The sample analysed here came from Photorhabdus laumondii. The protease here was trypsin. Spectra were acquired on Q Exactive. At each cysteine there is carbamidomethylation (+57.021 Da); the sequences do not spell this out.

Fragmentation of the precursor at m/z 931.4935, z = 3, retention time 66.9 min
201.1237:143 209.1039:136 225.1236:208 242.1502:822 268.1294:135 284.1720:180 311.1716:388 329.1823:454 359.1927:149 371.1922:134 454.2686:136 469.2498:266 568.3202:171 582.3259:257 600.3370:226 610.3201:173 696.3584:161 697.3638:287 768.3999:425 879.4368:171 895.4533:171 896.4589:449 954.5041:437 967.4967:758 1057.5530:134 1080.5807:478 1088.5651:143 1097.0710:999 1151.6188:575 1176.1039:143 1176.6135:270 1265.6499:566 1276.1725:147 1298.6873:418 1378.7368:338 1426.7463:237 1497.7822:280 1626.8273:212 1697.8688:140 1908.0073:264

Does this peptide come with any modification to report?
No reportable modification.

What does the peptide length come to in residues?
The peptide has 27 residues.

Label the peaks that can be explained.
y2 (284.1720), y4 (469.2498), y5 (568.3202), y7 (768.3999), y8 (896.4589), y9 (967.4967), y10 (1080.5807), y11 (1151.6188), y12 (1298.6873), y13 (1426.7463), y14 (1497.7822), y15 (1626.8273), y16 (1697.8688), y18 (1908.0073), y18(2+) (954.5041), y21(2+) (1097.0710), y23(2+) (1176.1039), y25(2+) (1276.1725), b2 (242.1502), b3 (329.1823), b6 (600.3370), y8-NH3 (879.4368), y21-NH3(2+) (1088.5651), b2-NH3 (225.1236), b3-H2O (311.1716), b6-H2O (582.3259), SL internal (201.1237), AH internal (209.1039), SLGT internal (359.1927), PLAEAQ internal (610.3201), y23(2+) iso1 (1176.6135)

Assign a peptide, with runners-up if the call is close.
{"LQSLGTPSTPLAEAQFALAQAEVNAHK": 0.99}